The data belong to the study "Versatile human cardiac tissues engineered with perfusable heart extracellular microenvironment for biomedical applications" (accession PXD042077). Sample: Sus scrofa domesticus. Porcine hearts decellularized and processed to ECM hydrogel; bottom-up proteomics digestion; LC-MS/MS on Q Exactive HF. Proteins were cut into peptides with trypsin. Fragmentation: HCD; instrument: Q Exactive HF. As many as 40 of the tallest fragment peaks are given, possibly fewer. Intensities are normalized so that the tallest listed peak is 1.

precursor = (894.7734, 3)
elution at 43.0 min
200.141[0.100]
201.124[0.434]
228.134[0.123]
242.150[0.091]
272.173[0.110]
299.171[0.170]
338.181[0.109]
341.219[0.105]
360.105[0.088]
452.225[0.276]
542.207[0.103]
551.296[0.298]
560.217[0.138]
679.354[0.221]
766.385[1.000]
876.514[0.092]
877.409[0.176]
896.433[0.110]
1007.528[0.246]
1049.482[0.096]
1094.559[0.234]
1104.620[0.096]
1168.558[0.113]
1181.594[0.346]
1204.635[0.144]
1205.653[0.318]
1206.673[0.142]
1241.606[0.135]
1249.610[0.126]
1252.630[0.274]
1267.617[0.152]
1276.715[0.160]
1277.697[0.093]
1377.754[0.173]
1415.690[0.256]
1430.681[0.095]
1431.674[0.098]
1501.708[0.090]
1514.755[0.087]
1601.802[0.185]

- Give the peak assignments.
  y6 766.385; b2 201.124; y10 1181.594; y4 551.296; y3 452.225; y11 1252.630; y12 1415.690; y8 1007.528; y9 1094.559; y5 679.354; y14 1601.802; y7-17 877.409; b12 1267.617; b5 560.217; y22^2 1241.606; b12-18 1249.610; internal QV 228.134; b11 1168.558; y16-18^2 896.433; y2 338.181; b5-18 542.207; internal QV-28 200.141; b13 13C 1431.674; b13 1430.681; internal LQ 242.150; b14 1501.708; internal EDD 360.105; y13 1514.755

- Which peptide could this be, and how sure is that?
  SLEDDISLAHSVYASSLQSQVNYR
Certainty: very high
Alternatives: none

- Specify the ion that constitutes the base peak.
  The annotation at m/z 766.385 is y6, which stands for the last 6 residues (SQVNYR), charge 1+.

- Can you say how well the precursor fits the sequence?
  The error is +1.9 ppm, given a calculated m/z of 894.7717.

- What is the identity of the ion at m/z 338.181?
  Ion: y2. m/z: 338.181. Corresponds to the last 2 residues (YR), charge 1+.